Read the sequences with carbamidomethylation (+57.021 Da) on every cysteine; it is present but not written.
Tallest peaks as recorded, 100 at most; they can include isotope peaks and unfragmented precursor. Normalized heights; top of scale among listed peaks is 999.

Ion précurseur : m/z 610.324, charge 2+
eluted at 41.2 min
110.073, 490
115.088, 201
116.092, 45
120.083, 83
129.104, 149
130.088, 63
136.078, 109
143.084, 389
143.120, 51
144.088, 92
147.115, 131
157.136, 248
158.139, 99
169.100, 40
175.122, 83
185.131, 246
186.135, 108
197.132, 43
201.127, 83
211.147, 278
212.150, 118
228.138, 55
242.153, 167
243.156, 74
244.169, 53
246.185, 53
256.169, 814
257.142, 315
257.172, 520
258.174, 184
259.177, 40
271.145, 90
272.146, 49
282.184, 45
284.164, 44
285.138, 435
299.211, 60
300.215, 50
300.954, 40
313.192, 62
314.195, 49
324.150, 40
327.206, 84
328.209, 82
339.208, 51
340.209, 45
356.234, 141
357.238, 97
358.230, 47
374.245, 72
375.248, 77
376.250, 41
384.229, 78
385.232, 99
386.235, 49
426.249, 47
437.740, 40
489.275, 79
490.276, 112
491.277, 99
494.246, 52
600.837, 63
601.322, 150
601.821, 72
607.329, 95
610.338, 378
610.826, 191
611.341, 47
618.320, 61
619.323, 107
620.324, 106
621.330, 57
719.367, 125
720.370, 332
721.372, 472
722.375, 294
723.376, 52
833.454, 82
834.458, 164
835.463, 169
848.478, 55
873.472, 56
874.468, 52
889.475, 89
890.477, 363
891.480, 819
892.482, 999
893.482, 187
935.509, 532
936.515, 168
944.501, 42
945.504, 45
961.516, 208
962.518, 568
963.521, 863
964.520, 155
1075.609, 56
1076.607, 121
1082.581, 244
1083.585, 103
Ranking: {"HFSQIITSMR": "almost certain"}
PTMs: none
Formula: C53H86N16O15S
Calculated monoisotopic mass: 1218.6179 Da
Share of listed intensity explained: 17%
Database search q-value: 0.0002
Source protein: Collagenase-like protease (yrrO, A0A1D2LTC6)
Location: 367-376
Organism: Brochothrix thermosphacta
Neutral mass: 1218.633 Da
Residues the ladder does not order: Q4-I5, T7-M9
What each peak is:
- 110.073: immonium H
- 120.083: immonium F
- 175.122: y1
- 257.142: a2
- 285.138: b2
- 494.246: y4
- 601.322: p-H2O(2+)
- 601.821: p-H2O(2+) iso1
- 607.329: y5
- 848.478: y7
- 935.509: y8
- 936.515: y8 iso1
- 1082.581: y9
- 1083.585: y9 iso1

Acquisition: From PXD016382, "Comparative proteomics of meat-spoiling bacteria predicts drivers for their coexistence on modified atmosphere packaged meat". Conditions of this sample: material: bacterial cells; medium: meat simulation medium; time: exponential growth phase. The digesting enzyme was trypsin. The spectra come from Q Exactive HF-X, and fragmentation was by HCD.